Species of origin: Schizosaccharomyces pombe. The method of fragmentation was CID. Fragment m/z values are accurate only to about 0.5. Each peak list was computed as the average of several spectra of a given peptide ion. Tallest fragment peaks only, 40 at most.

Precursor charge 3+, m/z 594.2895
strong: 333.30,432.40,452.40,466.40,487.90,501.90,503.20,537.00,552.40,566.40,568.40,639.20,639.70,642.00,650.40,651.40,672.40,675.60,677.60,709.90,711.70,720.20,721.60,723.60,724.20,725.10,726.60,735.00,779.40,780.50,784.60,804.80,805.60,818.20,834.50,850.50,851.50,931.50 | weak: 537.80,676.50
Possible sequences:
1. GDYYRYLAEFAVGEK, confident, 99%
Elemental formula: C83H117N19O25 | Matched intensity: 58% | Bonds covered: 9 of 14 | Protein: Checkpoint signal transducer rad24 (rad24, P42656) | Protein's organism: Schizosaccharomyces pombe | Stretches of unproven order: G1-D2, R5-L7, G13-K15
Fragment assignments: 333.30 -> y3, 432.40 -> y4, 466.40 -> b7++, 501.90 -> b8++, 503.20 -> y5, 566.40 -> b9++, 639.70 -> b10++, 642.00 -> y11++, 650.40 -> y6, 651.40 -> y6 isotope, 675.60 -> b11++, 723.60 -> y12++, 779.40 -> y7, 780.50 -> y7 isotope, 804.80 -> y13++, 818.20 -> b14++ or b6, 850.50 -> y8, 851.50 -> y8 isotope, 931.50 -> b7